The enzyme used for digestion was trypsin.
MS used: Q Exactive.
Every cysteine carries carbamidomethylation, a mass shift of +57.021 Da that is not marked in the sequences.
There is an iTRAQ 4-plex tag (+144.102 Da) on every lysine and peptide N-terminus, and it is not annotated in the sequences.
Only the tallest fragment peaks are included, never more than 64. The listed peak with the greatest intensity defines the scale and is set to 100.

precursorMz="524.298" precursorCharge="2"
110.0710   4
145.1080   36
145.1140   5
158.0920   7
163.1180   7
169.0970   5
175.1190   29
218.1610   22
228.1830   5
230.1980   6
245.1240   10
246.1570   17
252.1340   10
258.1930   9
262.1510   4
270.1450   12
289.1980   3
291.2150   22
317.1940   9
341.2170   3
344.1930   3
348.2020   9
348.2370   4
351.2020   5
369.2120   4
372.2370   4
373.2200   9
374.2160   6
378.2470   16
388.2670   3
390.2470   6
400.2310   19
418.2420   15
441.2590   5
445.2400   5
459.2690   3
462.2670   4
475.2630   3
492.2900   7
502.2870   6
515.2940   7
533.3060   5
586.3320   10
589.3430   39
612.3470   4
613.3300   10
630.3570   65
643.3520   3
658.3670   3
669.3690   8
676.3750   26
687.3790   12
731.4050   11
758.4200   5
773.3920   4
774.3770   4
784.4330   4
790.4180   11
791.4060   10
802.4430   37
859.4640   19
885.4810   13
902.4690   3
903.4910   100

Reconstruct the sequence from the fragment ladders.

The precursor, m/z 524.298 with charge state 2+, has neutral mass 1046.581 Da.

The y series is read from the C-terminus and starts from water plus a proton (19.018):
y1 175.1190: +156.1012 = R
y2 262.1510: +87.0320 = S
y4 462.2670: +200.1160 = a gap that fits L/I + S, or T + V (order open)
y5 533.3060: +71.0390 = A
y6 630.3570: +97.0510 = P
y7 731.4050: +101.0480 = T
y8 802.4430: +71.0380 = A
Last y ion to whole peptide (MH+): 245.15 = T with the terminal +144.10

b-ion series, N-terminus onward, starting at 1.007 (a proton):
b1 246.1570: +245.1497 = T with the terminal +144.10
b2 317.1940: +71.0370 = A
b3 418.2420: +101.0480 = T
b4 515.2940: +97.0520 = P
b5 586.3320: +71.0380 = A
b6 687.3790: +101.0470 = T
The last b ion falls 342.20 short of MH+ minus water, which corresponds to a gap that fits R + W (order open)

Given the precursor mass, the b ion at 687.3790 and the y ion at 262.1510 break bonds that are 99.07 apart: V

Sequence matched: TATPATVSR (theoretical mass 1046.584 Da).

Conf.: confident
Peaks accounted for: 145.1080 [tag ion] | 158.0920 [y1-NH3] | 169.0970 [int(PA)] | 175.1190 [y1] | 218.1610 [a1] | 245.1240 [y2-NH3] | 246.1570 [b1] | 252.1340 [int(ATP-H2O)] | 262.1510 [y2] | 270.1450 [int(ATP)] | 289.1980 [a2] | 317.1940 [b2] | 344.1930 [y3-NH3] | 369.2120 [int(PATV)] | 390.2470 [a3] | 400.2310 [b3-H2O] | 418.2420 [b3] | 445.2400 [y4-NH3] | 462.2670 [y4] | 515.2940 [b4] | 533.3060 [y5] | 586.3320 [b5] | 612.3470 [y6-H2O] | 613.3300 [y6-NH3] | 630.3570 [y6] | 669.3690 [b6-H2O] | 687.3790 [b6] | 731.4050 [y7] | 784.4330 [y8-H2O] | 802.4430 [y8]